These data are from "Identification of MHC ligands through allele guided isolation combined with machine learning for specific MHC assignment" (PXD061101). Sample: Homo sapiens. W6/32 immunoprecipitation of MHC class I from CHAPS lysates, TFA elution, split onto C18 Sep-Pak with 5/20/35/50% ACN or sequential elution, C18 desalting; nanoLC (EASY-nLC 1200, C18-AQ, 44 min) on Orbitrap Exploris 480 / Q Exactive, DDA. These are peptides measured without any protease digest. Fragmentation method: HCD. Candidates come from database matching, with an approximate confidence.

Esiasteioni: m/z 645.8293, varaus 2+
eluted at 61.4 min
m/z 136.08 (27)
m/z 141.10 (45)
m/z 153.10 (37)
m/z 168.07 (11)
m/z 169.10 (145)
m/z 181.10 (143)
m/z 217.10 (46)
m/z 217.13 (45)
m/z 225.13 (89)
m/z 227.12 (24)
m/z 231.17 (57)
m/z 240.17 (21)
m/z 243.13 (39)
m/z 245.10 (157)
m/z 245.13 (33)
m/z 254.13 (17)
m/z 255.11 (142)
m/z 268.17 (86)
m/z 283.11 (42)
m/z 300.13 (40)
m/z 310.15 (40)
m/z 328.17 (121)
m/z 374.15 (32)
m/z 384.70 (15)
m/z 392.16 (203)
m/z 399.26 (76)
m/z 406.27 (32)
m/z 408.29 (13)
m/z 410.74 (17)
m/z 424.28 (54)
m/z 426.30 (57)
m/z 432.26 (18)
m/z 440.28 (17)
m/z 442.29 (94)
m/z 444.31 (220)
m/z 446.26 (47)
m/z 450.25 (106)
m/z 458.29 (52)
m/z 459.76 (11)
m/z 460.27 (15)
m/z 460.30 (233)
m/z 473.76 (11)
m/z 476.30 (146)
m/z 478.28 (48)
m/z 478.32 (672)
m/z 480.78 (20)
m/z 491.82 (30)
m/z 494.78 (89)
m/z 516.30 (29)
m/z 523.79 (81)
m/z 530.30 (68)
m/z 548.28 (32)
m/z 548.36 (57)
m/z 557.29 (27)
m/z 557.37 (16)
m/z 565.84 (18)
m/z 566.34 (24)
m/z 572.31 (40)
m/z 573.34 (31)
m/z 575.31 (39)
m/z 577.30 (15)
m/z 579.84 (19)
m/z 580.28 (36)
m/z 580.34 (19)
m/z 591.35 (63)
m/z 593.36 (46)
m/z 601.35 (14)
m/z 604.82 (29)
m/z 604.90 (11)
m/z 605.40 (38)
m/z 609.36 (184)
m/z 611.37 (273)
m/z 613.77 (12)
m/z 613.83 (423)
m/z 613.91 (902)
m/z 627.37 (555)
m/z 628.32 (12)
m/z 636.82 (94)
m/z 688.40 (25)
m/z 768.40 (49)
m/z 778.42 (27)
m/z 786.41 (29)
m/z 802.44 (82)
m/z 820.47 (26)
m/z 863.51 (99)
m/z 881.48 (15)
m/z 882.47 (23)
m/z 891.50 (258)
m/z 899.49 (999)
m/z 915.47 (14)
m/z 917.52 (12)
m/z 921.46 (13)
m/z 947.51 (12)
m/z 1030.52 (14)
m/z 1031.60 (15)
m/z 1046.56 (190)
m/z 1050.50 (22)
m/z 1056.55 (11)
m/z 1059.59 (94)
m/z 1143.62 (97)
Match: M(+15.99)PFPNIRSAEL, 0.99
Elemental formula: C57H91N15O17S | Calculated monoisotopic mass: 1289.6438 Da | Error: +0.2 ppm | Intensity explained: 33% | Bond coverage: 8 of 10 | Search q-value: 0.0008 | Residues whose order the peaks leave open: R7-A9
Fragment ions:
575.31  y5
688.40  y6
802.44  y7
899.49  y8
450.25  y8++
1046.56  y9
523.79  y9++
1143.62  y10
572.31  y10++
245.10  b2
392.16  b3
1030.52  b9
580.28  b10++
243.13  y2-H2O
881.48  y8-H2O
882.47  y8-NH3
181.10  b2-CH4SO
328.17  b3-CH4SO
374.15  b3-H2O
217.10  a2
613.83  precursor-CH4SO++
636.82  precursor-H2O++